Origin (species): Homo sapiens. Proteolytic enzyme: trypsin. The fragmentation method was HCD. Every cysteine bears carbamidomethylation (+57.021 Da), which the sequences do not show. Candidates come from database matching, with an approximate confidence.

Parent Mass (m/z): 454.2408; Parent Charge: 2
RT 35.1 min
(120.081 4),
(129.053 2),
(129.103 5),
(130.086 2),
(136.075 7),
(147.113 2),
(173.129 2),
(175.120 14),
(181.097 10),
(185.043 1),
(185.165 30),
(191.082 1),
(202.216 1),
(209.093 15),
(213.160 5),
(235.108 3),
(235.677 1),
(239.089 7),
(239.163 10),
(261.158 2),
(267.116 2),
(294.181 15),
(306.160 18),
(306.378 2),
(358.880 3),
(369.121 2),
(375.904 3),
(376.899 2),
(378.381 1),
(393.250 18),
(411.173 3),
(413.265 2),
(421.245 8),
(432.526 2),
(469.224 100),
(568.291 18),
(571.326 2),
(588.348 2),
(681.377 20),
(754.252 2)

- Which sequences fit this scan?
  #1 EPLVYMR | 0.99

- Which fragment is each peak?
  y1+ at 175.120, y2+ at 306.160, y3+ at 469.224, y4+ at 568.291, y5+ at 681.377, b2-H2O+ at 209.093, b4-H2O+ at 421.245, internal-LV-CO at 185.165, internal-LV at 213.160, immonium Y at 136.075

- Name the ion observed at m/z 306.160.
  What appears at m/z 306.160 is y2+, namely the last 2 residues (MR), charge 1+.